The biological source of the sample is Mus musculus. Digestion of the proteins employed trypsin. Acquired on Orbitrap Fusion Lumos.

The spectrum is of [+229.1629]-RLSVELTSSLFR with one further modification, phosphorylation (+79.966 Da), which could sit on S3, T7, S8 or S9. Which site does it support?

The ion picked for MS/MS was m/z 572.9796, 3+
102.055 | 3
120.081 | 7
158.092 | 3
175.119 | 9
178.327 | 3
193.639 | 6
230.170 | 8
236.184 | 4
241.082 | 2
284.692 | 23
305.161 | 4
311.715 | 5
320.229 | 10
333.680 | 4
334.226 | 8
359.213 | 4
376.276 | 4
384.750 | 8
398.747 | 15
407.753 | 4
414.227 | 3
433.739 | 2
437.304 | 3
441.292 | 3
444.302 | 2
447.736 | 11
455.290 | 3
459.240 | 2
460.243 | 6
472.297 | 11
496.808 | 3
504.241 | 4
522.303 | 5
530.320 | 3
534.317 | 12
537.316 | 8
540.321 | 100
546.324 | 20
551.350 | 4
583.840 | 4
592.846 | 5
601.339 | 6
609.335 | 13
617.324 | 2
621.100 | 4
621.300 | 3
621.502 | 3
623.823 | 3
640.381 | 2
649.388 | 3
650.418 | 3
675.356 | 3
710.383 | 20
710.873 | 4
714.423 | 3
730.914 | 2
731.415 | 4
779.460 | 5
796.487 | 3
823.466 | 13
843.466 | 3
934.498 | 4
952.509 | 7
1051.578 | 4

The site that agrees with b5^2 at 447.736, y6 at 710.383 and y7 at 823.466 is S3 and not T7. The ion evidence from y5 at 609.335, y6 at 710.383 and y7 at 823.466 matches a modified S3 and not a modification on S8. There is a fit between y5 at 609.335, y6 at 710.383 and y7 at 823.466 and S3, and none between y5 at 609.335, y6 at 710.383 and y7 at 823.466 and S9. Modified at S3: [+229.1629]-RLS[+79.9663]VELTSSLFR.

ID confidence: firm, 99%
Fragment matches: Imm-E 102.06, Imm-F 120.08, y1-NH3 158.09, y1 175.12, b1^2 193.64, whole tag 230.17, b3-H3PO4^2 284.69, y2-NH3 305.16, b3^2 333.68, b4-H3PO4^2 334.23, b5-H3PO4^2 398.75, b5^2 447.74, b6-H3PO4^2 455.29, y4 522.30, precursor-H3PO4^3 540.32, b9-H3PO4^2 592.85, y5 609.34, b10-H3PO4^2 649.39, y6 710.38, b5-H3PO4 796.49, y7 823.47, y8-H2O 934.50, y8 952.51, y9 1051.58
Probably co-isolated: [+229.1629]-IEELEEEIEAER (3+), giving b2 472.30, y4 504.24, b3 601.34, y5 617.32, b4 714.42, b5 843.47